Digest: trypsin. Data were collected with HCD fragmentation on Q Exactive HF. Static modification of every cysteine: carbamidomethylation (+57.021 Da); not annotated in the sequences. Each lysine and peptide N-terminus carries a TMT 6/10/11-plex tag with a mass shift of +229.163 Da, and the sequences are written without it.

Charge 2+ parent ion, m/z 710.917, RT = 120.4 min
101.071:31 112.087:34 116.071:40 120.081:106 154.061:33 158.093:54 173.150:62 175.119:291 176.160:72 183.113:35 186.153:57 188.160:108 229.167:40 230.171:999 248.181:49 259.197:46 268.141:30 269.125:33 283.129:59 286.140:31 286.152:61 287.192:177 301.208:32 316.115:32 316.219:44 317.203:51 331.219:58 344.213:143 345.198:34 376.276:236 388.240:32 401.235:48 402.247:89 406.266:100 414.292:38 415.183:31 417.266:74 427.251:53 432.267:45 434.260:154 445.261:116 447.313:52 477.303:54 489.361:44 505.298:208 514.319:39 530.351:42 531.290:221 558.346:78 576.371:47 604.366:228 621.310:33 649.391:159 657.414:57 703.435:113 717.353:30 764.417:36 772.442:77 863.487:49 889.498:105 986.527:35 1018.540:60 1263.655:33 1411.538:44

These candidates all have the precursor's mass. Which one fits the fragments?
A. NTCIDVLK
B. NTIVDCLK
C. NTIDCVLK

Answer: B

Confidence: 0.99
Peak labels:
376.28	y1
489.36	y2
649.39	y3
764.42	y4
863.49	y5
344.21	b1
445.26	b2
558.35	b3
657.41	b4
772.44	b5
427.25	b2-H2O
316.22	a1
417.27	a2
530.35	a3
230.17	tag ion
Probable co-eluting peptide: GFAVVADEVQR (2+), giving y1 175.12, y3 402.25, b2 434.26, b3 505.30, y4 531.29, b4 604.37, b5 703.44, y6 717.35, b7 889.50, y9 986.53, b8 1018.54